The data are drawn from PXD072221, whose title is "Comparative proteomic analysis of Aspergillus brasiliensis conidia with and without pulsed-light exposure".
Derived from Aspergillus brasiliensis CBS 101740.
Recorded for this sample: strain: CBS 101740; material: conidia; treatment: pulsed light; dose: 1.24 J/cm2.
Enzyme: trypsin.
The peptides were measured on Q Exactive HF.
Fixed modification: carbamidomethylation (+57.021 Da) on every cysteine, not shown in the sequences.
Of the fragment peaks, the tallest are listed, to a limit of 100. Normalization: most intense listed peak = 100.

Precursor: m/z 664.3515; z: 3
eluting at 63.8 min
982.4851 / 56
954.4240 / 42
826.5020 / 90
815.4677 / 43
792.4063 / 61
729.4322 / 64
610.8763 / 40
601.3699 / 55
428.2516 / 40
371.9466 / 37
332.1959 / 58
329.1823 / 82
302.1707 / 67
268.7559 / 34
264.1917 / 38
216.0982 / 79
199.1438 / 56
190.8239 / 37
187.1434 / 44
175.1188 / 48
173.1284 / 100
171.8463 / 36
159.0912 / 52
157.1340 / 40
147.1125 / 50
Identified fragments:
y1: 147.1125
b2: 216.0982
b3: 329.1823
y3: 332.1959
b4: 428.2516
y6: 601.3699
y7: 729.4322
Leading candidate: SQLVFGTEAETVQVAVGQK
Match probability: 90%
Mods: none | Formula: C87H143N23O30 | Theoretical neutral mass: 1990.0371 Da | Precursor mass error: -2.2 ppm | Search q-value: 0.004 | From protein: NTF2 domain-containing protein (ASPBRDRAFT_130826, A0A1L9UCL0) | Protein's organism: Aspergillus brasiliensis | Neutral mass: 1990.033 Da